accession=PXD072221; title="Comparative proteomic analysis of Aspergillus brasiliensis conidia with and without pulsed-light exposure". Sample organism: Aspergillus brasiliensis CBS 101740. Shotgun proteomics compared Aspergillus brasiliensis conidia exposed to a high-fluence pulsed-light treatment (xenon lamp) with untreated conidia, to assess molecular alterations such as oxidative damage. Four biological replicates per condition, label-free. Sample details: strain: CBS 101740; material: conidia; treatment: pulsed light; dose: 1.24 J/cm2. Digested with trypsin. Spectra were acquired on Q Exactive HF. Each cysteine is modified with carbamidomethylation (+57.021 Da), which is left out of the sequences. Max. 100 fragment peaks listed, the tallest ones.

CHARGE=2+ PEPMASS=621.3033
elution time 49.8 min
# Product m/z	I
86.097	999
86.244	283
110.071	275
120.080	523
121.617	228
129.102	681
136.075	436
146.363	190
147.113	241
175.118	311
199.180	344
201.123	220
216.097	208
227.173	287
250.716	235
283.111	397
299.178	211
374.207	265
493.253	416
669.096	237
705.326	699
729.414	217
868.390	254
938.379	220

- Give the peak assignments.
  175.118: y1 +R, 493.253: y5, 705.326: y7 +PD, 868.390: y8 +Y, 227.173: b2 +LL, 374.207: b3 +M[+15.9949], 199.180: a2, 86.097: imm. L/I, 120.080: imm. F, 136.075: imm. Y

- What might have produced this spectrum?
  LLM[+15.9949]YPDGGFGR 0.99